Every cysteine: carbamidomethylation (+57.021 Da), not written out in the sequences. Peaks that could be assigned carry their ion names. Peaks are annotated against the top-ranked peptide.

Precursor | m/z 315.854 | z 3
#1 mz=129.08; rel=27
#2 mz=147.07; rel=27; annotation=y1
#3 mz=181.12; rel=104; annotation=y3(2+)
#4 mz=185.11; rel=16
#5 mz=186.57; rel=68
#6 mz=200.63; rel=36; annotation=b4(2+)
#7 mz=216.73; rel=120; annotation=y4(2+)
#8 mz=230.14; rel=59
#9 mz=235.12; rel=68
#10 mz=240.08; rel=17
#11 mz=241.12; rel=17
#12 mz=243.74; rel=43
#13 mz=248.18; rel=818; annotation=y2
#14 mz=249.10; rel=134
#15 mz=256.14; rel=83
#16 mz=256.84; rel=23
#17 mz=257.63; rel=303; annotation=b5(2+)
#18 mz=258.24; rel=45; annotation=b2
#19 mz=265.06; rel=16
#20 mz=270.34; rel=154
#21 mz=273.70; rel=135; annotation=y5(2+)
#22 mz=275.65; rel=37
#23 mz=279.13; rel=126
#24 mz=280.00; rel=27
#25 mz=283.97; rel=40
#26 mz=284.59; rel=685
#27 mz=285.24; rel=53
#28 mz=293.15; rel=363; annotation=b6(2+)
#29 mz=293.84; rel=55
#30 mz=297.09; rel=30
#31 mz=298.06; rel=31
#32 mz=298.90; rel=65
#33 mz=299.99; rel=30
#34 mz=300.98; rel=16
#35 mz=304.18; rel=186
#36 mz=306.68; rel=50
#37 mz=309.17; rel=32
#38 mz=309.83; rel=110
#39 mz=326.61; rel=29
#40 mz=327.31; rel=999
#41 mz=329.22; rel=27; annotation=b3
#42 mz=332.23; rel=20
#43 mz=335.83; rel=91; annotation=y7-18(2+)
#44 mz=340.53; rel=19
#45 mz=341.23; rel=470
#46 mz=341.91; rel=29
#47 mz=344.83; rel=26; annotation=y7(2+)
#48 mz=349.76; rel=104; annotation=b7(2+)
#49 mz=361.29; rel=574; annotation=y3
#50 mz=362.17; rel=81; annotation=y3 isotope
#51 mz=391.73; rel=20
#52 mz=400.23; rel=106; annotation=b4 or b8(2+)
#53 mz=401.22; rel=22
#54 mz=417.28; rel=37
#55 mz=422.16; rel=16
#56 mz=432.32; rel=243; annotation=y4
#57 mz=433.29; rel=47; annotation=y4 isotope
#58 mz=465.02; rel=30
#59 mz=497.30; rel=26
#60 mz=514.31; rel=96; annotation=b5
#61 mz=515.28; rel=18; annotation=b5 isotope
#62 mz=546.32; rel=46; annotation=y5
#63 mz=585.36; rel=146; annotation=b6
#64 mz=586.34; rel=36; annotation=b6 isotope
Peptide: TRAANAITK 0.99
Modifications: none | Theoretical neutral mass: 944.5403 Da | Backbone bonds with an ion: 7 of 8 | Source protein: Tropomodulin-3 (Tmod3, Q9JHJ0) | Position in protein: 329-337 | Taxon: Mus musculus | Residues the ladder does not order: T1-R2

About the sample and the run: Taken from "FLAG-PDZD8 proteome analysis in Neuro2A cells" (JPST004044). Derived from Mus musculus. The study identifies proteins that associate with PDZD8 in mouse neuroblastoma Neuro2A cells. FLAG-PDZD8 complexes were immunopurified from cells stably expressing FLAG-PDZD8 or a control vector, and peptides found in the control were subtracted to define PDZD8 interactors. FLAG immunopurification from whole cell extracts, SDS-PAGE with silver staining, shotgun LC-MS/MS on an LTQ Orbitrap. Conditions of this sample: strain: Neuro2A; material: cells; extract: FLAG immunoprecipitate. Digestion: trypsin. The mass spectrometer was LTQ Orbitrap. Fragment masses are of low resolution, good to about 0.5 m/z.